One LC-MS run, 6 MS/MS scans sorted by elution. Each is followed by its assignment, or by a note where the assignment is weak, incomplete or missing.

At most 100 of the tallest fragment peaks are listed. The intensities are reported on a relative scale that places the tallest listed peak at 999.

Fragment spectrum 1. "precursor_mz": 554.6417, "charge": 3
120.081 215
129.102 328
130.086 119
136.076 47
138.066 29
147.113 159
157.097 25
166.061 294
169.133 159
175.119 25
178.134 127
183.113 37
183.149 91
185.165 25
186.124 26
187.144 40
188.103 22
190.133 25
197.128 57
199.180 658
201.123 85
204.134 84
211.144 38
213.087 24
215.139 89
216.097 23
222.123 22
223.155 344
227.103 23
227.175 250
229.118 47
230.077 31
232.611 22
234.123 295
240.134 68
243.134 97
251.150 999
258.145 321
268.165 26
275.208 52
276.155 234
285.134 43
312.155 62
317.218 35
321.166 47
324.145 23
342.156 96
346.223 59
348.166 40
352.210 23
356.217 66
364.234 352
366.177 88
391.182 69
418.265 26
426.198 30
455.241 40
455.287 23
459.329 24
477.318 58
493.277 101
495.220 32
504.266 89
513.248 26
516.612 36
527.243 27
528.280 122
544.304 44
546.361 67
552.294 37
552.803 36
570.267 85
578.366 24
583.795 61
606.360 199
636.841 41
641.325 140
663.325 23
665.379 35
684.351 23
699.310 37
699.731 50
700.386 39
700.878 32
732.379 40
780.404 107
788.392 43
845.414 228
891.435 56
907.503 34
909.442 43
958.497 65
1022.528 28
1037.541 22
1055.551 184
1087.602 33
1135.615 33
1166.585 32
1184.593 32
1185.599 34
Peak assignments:
147.113  y1 +K
276.155  y2 +E
391.182  y3 +D
504.266  y4 +L
641.325  y5 +H
321.166  y5 2+
788.392  y6 +F
845.414  y7 +G
958.497  y8 +L
1055.551  y9 +P
528.280  y9 2+
1184.593  y10 +E
516.612  y13 3+ +HLI
251.150  b2 +LH
364.234  b3 +L
477.318  b4 +I
606.360  b5 +E
352.210  b6 2+ +P
129.102  y1-H2O
130.086  y1-NH3
258.145  y2-H2O
1037.541  y9-H2O
1166.585  y10-H2O
583.795  y10-H2O 2+
346.223  b3-H2O
223.155  a2
578.366  a5
183.149  int PL-CO
199.180  int LI-CO
201.123  int LD-CO
211.144  int PL
215.139  int IE-CO
227.103  int EP
227.175  int LI
229.118  int LD
243.134  int IE
268.165  int PLG
285.134  int FH
342.156  int GFH
356.217  int LIE
366.177  int HLD
455.241  int LGFH
493.277  int HLIE
495.220  int HLDE
513.248  int FHLD
552.294  int PLGFH
665.379  int PLGFHL
120.081  imm. F
1185.599  y10 isotope
Top hit: LHLIEPLGFHLDEK via the M+1 peak
Est. probability: 99%
Molecular formula: C78H121N19O21 | Monoisotopic mass: 1659.8984 Da

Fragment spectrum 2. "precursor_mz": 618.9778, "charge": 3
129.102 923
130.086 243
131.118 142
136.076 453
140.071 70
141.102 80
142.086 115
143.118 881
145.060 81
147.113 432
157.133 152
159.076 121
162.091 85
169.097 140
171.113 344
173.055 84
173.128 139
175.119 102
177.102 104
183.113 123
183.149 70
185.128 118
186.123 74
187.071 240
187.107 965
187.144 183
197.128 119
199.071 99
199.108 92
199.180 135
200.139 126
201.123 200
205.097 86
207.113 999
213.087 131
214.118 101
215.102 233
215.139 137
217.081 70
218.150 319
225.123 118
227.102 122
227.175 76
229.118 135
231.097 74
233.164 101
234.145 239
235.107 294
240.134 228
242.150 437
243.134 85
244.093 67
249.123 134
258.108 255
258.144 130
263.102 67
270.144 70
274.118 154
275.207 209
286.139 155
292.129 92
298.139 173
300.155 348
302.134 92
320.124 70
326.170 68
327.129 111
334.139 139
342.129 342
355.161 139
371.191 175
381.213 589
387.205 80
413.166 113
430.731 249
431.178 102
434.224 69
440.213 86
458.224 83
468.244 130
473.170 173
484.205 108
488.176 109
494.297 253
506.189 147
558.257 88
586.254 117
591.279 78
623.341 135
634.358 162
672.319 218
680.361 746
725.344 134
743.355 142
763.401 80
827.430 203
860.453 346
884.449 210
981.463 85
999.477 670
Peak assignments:
147.113  y1 +K
218.150  y2 +A
381.213  y3 +Y
494.297  y4 +I
623.341  y5 +E
680.361  y6 +G
827.430  y7 +F
884.449  y8 +G
999.477  y9 +N[+0.9840]
242.150  b2 +LQ
371.191  b3 +E
458.224  b4 +S
672.319  b6 +VD
743.355  b7 +A
129.102  y1-H2O
130.086  y1-NH3
200.139  y2-H2O
201.123  y2-NH3
981.463  y9-H2O
225.123  b2-NH3
440.213  b4-H2O
725.344  b7-H2O
286.139  int VDA
300.155  int DAL
302.134  int SVD
320.124  int N[+0.9840]GF
334.139  int FGE
431.178  int ESVD
136.076  imm. Y
Top hit: LQESVDALN[+0.9840]GFGEIYAK
Est. probability: 90%
Molecular formula: C83H127N19O29 | Monoisotopic mass: 1853.9047 Da

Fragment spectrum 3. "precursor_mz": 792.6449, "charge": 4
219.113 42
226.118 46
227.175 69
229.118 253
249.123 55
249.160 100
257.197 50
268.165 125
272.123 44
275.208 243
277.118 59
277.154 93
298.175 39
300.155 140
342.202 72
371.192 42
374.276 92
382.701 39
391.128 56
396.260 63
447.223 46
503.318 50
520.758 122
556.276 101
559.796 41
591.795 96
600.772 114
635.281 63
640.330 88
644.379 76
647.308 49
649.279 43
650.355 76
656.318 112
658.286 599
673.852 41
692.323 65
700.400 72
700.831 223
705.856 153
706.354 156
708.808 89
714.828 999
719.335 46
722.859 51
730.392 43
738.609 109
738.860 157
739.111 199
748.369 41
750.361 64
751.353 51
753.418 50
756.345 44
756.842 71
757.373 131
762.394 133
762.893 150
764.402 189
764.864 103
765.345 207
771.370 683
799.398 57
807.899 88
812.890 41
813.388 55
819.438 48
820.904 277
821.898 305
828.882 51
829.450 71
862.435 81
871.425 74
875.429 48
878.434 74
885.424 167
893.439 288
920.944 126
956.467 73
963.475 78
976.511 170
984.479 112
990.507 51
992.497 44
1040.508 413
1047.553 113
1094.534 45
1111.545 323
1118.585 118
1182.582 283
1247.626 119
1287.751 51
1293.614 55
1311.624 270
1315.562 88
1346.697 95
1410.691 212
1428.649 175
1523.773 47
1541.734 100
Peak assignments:
1428.649  y12
714.828  y12 2+
1541.734  y13 +L
771.370  y13 2+
820.904  y14 2+ +V
229.118  b2 +VE
706.354  b12 2+
Top hit: VEDRINDLQSQIDVLPSGTFFC[+57.0215]TRNNK via the M+1 peak
Est. probability: 40%
Other candidates: VEDRIN[+0.9840]DLQSQIDVLPSGTFFC[+57.0215]TRNNK (15%)
The 1 Da shift has two readings: isotope or deamidation.

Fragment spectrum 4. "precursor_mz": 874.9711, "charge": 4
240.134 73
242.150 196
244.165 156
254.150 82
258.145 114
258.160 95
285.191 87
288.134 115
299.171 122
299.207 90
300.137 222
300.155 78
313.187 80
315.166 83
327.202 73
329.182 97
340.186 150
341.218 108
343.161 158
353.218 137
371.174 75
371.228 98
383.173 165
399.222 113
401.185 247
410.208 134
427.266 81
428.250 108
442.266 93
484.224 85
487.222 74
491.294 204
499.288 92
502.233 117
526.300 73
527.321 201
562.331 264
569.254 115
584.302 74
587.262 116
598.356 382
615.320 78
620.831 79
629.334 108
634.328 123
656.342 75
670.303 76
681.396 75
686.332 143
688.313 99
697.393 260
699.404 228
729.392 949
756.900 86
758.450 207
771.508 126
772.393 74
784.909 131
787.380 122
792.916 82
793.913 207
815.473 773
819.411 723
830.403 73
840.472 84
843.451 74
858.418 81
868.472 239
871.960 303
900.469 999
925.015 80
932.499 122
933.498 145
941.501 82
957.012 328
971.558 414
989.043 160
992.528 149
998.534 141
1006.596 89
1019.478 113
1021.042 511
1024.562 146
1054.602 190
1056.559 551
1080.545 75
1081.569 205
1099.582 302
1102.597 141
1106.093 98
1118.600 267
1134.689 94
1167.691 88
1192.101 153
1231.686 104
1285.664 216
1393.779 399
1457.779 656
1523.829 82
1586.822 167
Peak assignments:
491.294  y4
562.331  y5 +A
758.450  y7 +PV
815.473  y8 +G
971.558  y10 +GV
1118.600  y11 +M[+15.9949]
1231.686  y12 +I
1457.779  y14 +PE
729.392  y14 2+
1586.822  y15 +E
793.913  y15 2+
843.451  y16 2+ +V
871.960  y17 2+ +G
900.469  y18 2+ +G
957.012  y19 2+ +L
992.528  y20 2+ +A
1021.042  y21 2+ +G
1056.559  y22 2+ +A
1106.093  y23 2+ +V
329.182  b3 +AKE
442.266  b4 +L
499.288  b5 +G
598.356  b6 +V
699.404  b7 +T
998.534  b10 +PMA
1099.582  b11 +T
1285.664  b12 +W
756.900  b15 2+ +VAG
1054.602  y11-CH4SO
1167.691  y12-CH4SO
1393.779  y14-CH4SO
697.393  y14-CH4SO 2+
784.909  y15-H2O 2+
925.015  y19-CH4SO 2+
989.043  y21-CH4SO 2+
1024.562  y22-CH4SO 2+
681.396  b7-H2O
1081.569  b11-H2O
634.328  b12-H2O 2+
868.472  b18-H2O 2+
240.134  int KE-H2O
242.150  int GAL
254.150  int VGP
258.145  int KE
288.134  int TW
299.171  int VAGA
300.137  int PMA
300.155  int ELG
313.187  int AGAL
327.202  int LGGV
340.186  int PEI
343.161  int GGVE
353.218  int VGPV
371.228  int KEL
399.222  int ELGV
401.185  int TPMA
428.250  int KELG
487.222  int PEIM[+15.9949]
587.262  int PMATW
686.332  int PMATWV
Top hit: AKELGVTPMATWVAGALGGVEPEIM[+15.9949]GVGPVASTRK via the M+1 peak
Est. probability: 99%
Molecular formula: C154H255N41O47S2 | Monoisotopic mass: 3494.8265 Da

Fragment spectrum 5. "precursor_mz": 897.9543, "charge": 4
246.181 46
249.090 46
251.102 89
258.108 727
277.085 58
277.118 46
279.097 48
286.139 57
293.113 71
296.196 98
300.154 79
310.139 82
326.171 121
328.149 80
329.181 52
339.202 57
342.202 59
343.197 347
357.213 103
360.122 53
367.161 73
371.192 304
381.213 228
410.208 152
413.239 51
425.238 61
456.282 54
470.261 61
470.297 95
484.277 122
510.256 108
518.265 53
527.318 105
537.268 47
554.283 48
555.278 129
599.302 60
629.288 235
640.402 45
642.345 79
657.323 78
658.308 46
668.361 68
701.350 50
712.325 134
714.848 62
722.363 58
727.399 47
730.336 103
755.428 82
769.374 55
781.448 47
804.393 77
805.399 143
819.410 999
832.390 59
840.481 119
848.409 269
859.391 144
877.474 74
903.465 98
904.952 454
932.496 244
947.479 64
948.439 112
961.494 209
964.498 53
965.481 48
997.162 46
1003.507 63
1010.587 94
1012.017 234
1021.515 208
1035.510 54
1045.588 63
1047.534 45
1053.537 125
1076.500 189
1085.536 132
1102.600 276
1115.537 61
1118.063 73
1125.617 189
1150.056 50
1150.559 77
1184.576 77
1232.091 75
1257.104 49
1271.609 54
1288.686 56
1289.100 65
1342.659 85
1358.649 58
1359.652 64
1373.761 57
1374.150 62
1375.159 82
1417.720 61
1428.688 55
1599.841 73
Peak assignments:
381.213  y3 +YAK
510.256  y4 +E
657.323  y5 +F
804.393  y6 +F
903.465  y7 +V
1115.537  y9 +PD
769.374  y12 2+ +HRE
848.409  y14 2+ +SA
904.952  y15 2+ +I
961.494  y16 2+ +I
1012.017  y17 2+ +T
1085.536  y18 2+ +M[+15.9949]
1150.056  y19 2+ +E
1289.100  y21 2+ +DY
1374.150  y23 2+ +GI
258.108  b3 +AAD
371.192  b4 +I
484.277  b5 +L
599.302  b6 +D
727.399  b7 +K
840.481  b8 +L
1010.587  b10 +GI
1125.617  b11 +D
1288.686  b12 +Y
1417.720  b13 +E
1342.659  b24 2+
1003.507  y17-NH3 2+
1053.537  y18-CH4SO 2+
1118.063  y19-CH4SO 2+
1257.104  y21-CH4SO 2+
343.197  a4
456.282  a5
286.139  int GID
300.154  int ADI
342.202  int DIL
357.213  int LDK
413.239  int ADIL
470.297  int ILDK
805.399  y6 isotope
1150.559  y19 2+ isotope
Top hit: AADILDKLGIDYEM[+15.9949]TIISAHREPDVFFEYAK via the M+2 peak
Est. probability: 99%
Molecular formula: C163H248N38O51S | Monoisotopic mass: 3585.7701 Da

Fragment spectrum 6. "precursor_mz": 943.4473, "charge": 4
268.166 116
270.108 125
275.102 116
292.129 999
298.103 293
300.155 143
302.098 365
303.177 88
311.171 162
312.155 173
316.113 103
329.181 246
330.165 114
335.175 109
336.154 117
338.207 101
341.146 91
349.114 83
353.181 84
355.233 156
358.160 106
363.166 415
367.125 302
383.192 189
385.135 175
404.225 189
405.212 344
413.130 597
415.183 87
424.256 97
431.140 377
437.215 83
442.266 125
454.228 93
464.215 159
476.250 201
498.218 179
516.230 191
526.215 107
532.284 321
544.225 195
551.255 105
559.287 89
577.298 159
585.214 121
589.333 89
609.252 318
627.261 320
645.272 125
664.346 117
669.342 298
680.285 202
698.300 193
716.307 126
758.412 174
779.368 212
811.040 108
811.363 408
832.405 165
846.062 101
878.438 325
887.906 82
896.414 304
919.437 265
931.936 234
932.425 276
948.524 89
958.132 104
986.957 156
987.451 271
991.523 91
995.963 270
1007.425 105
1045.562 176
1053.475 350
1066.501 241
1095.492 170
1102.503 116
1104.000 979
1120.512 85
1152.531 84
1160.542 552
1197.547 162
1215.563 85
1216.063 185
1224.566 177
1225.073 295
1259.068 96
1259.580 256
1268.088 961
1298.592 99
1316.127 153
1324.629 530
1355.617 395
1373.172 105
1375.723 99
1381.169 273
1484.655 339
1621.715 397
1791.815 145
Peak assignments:
303.177  y2 +QR
404.225  y3 +T
532.284  y4 +Q
669.342  y5 +H
335.175  y5 2+
832.405  y6 +Y
919.437  y7 +S
1066.501  y8 +F
1197.547  y9 +M
1298.592  y10 +T
1355.617  y11 +G
1484.655  y12 +E
1621.715  y13 +H
811.363  y13 2+
1791.815  y15 +GI
896.414  y15 2+
931.936  y16 2+ +A
995.963  y17 2+ +Q
1053.475  y18 2+ +D
1104.000  y19 2+ +T
1160.542  y20 2+ +I
1224.566  y21 2+ +Q
1268.088  y22 2+ +S
1324.629  y23 2+ +L
1381.169  y24 2+ +L
316.113  b3 +EDA
431.140  b4 +D
544.225  b5 +L
645.272  b6 +T
716.307  b7 +A
1007.425  b9 +YQ
1120.512  b10 +L
887.906  y15-NH3 2+
986.957  y17-H2O 2+
987.451  y17-NH3 2+
1095.492  y19-NH3 2+
1215.563  y21-H2O 2+
1216.063  y21-NH3 2+
1259.580  y22-NH3 2+
298.103  b3-H2O
413.130  b4-H2O
526.215  b5-H2O
627.261  b6-H2O
698.300  b7-H2O
1102.503  b10-H2O
516.230  a5
292.129  int YQ
300.155  int ADL
302.098  int DAD
311.171  int LSQ-H2O
312.155  int DLT-H2O
329.181  int LSQ
330.165  int DLT
336.154  int TAY
355.233  int QLL
363.166  int AYQ
405.212  int YQL
415.183  int DADL
437.215  int GIHE
442.266  int QLLS
464.215  int TAYQ
476.250  int AYQL
1225.073  y21 2+ isotope
Top hit: EDADLTAYQLLSQITDQAGIHEGTMFSYHQTQR via the M+3 peak
Est. probability: 99%
Molecular formula: C162H247N45O57S | Monoisotopic mass: 3766.7533 Da

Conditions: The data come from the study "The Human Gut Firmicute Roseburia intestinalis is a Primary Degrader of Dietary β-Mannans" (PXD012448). Taxon: Roseburia intestinalis L1-82. Conditions of this sample: strain: L1-82; genome: PRJNA30005; medium: YCFA with 0.5% glucose; time: mid-exponential phase. Cleavage enzyme: trypsin. Instrument: Q Exactive; fragmentation: HCD.